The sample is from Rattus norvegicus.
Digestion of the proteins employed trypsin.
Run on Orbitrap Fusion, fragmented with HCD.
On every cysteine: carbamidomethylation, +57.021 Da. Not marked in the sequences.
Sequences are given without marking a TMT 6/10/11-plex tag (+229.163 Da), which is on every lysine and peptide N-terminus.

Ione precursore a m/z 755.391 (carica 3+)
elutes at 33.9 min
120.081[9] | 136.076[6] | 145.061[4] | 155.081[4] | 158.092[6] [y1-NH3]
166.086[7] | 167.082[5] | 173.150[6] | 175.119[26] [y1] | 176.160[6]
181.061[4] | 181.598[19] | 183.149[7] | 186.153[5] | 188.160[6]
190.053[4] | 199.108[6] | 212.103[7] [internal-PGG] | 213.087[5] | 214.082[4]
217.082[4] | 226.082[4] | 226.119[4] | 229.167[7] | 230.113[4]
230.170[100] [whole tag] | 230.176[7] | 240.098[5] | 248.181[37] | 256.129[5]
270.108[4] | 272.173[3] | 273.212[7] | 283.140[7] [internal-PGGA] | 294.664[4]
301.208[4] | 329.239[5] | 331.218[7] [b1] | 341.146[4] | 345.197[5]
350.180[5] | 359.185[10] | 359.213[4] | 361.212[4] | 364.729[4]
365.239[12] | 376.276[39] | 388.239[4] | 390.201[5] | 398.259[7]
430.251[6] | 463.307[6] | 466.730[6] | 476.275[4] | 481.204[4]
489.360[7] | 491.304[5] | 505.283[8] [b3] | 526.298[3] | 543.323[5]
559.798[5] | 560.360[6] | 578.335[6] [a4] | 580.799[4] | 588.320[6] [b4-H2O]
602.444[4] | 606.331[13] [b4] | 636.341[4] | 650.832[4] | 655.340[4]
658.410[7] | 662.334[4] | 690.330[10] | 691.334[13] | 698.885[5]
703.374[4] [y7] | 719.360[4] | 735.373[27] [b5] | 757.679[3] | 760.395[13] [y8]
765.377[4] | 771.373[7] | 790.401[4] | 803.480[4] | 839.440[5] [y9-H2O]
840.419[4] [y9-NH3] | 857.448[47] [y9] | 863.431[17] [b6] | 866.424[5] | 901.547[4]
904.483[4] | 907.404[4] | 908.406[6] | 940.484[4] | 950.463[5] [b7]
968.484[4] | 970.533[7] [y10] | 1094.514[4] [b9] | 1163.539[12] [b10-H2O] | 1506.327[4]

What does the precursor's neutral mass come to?
M = (m/z − 1.00728) × 3 = 2263.151 Da.

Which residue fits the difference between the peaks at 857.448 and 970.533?
Difference 113.085, in line with leucine or isoleucine (L/I) (residue mass 113.084).

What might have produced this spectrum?
TSSTEQSGSSLLPGGASEALR (99%)

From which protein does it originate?
A-kinase anchor protein 13 (Akap13, F1M3G7), residues 1011 to 1031.

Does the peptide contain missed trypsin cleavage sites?
There are none.

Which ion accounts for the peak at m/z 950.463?
m/z 950.463 represents b7, namely the first 7 residues (TSSTEQS), charge 1+.

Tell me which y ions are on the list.
y1, y7, y8, y9 and y10.